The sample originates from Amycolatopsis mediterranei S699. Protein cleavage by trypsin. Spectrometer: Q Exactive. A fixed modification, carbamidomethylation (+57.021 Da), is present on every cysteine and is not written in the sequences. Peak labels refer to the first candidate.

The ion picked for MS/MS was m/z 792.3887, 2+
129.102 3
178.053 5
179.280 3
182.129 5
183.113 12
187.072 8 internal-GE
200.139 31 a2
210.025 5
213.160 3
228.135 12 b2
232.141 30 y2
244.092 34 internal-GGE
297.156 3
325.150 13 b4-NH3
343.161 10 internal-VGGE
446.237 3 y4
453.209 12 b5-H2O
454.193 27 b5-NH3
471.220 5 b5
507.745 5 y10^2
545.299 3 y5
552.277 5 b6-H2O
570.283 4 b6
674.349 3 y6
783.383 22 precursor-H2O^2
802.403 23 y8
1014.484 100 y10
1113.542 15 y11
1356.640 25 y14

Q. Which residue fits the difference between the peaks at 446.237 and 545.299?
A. The residue matching the gap of 99.062 is valine (V), residue mass 99.068.

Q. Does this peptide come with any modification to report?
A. Modifications to report: none.

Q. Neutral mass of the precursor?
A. Computed: 1582.763 Da. Method: (m/z − 1.00728) × 2.

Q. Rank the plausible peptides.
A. QVGGEVPDGAEVVDGR
Confidence in the match: 99%

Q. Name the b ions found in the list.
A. b2, b5 and b6.

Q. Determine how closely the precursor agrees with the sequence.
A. Calculation gives m/z 792.3866, hence an error of +2.6 ppm.